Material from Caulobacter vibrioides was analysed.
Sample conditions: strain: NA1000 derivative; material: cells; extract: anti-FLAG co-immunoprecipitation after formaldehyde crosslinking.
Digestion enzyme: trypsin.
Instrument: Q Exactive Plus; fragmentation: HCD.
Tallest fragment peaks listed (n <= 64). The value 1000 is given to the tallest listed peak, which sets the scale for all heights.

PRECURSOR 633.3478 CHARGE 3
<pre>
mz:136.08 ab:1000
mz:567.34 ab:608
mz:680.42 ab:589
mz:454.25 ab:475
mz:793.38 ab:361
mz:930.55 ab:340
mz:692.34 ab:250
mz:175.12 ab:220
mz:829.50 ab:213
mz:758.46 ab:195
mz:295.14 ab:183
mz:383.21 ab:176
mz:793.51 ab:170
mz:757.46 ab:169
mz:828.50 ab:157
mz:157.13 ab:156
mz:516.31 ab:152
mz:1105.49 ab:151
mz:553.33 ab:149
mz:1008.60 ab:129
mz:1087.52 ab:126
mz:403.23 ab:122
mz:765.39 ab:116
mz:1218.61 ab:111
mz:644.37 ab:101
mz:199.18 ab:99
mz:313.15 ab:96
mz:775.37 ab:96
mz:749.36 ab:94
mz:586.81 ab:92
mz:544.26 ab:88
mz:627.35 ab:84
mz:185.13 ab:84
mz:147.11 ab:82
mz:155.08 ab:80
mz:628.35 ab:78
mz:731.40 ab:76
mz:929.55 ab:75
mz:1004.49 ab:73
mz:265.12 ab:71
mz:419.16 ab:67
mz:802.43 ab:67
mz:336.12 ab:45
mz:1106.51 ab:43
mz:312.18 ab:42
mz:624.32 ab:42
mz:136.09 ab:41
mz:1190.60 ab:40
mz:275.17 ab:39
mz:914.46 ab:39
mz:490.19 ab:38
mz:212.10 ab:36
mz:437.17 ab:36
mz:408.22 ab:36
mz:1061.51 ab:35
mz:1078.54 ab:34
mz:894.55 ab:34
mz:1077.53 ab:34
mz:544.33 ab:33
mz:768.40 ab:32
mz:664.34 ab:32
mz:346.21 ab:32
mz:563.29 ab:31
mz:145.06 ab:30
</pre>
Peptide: SRGVYETPGGTILLAAHR
Match probability: 0.99
Calculated monoisotopic mass: 1897.0170 Da | Share of listed intensity explained: 63% | Backbone bonds with an ion: 12 of 17 | Protein: Argininosuccinate synthase (argG, B8GXL9) | Location: 276-293 | Species: Caulobacter vibrioides | Measured neutral mass: 1897.022 Da | Residues the ladder does not order: S1-Y5
Annotated peaks:
- 175.12: y1
- 312.18: y2
- 383.21: y3
- 454.25: y4
- 567.34: y5
- 680.42: y6
- 793.51: y7
- 894.55: y8
- 1008.60: y10
- 553.33: y11^2
- 563.29: b5
- 692.34: b6
- 793.38: b7
- 1004.49: b10
- 1218.61: b12
- 544.33: y11-H2O^2
- 775.37: b7-H2O
- 1087.52: b11-H2O
- 544.26: b11-H2O^2
- 664.34: a6
- 765.39: a7
- 627.35: parent-H2O^3
- 155.08: internal-PG
- 157.13: internal-LA-CO
- 185.13: internal-LA
- 212.10: internal-PGG
- 313.15: internal-TPGG
- 136.08: immonium Y
Probably co-isolated: DGYTALQLGAGAK [z=2] - y1 147.11, y3 275.17, b3 336.12, y4 346.21, y5 403.23, b4 437.17, y6 516.31, y7 644.37, y8 757.46, y9 828.50, y10 929.55